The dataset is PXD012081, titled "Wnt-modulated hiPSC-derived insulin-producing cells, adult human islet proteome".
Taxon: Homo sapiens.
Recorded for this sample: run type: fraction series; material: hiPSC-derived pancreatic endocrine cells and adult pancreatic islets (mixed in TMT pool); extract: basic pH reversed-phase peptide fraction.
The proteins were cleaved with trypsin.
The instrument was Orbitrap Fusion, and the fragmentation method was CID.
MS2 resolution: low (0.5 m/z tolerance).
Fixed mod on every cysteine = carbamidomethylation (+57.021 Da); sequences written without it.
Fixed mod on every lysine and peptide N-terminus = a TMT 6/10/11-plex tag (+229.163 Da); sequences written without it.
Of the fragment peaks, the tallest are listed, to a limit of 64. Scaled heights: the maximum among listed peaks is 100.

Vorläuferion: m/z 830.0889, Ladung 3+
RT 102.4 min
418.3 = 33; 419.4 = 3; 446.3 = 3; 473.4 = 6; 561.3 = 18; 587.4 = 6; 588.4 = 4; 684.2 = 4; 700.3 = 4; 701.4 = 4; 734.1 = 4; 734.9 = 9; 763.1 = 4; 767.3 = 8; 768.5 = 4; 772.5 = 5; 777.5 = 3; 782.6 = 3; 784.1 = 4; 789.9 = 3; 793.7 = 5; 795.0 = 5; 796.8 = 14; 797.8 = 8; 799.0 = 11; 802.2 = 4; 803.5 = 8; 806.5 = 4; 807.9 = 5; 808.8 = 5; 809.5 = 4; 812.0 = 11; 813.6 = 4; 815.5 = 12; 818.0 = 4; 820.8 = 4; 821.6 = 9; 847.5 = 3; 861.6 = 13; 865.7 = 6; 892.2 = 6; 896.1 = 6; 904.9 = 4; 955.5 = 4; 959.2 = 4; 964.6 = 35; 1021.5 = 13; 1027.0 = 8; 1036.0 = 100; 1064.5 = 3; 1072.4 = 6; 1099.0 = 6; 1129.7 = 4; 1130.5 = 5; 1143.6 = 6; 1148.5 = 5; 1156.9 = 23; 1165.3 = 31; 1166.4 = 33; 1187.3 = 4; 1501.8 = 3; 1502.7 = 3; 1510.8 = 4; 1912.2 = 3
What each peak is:
418.3: y4
767.3: y7
799.0: y12(2+)
964.6: y15(2+)
446.3: b2
561.3: b3
1021.5: b7
796.8: b10(2+)
861.6: b11(2+)
1036.0: b14(2+)
1064.5: b15(2+)
955.5: y15-H2O(2+)
896.1: b12-H2O(2+)
1027.0: b14-H2O(2+)
1099.0: b16-H2O(2+)
419.4: y4 iso1
768.5: y7 iso1
Possible peptides:
  SEDTTEETLKESFDGSVR	secure
Molecular formula: C99[13C]8H172N24[15N]2O41
Precursor error: +2.7 ppm
Explained intensity: 48%
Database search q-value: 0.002
Species: Homo sapiens
Observed mass: 2487.245 Da
Peptide ends: one end was not made by the enzyme
Order not shown by the fragments: S1-E2, T4-E6, T8-K10, S12-D14, S16-R18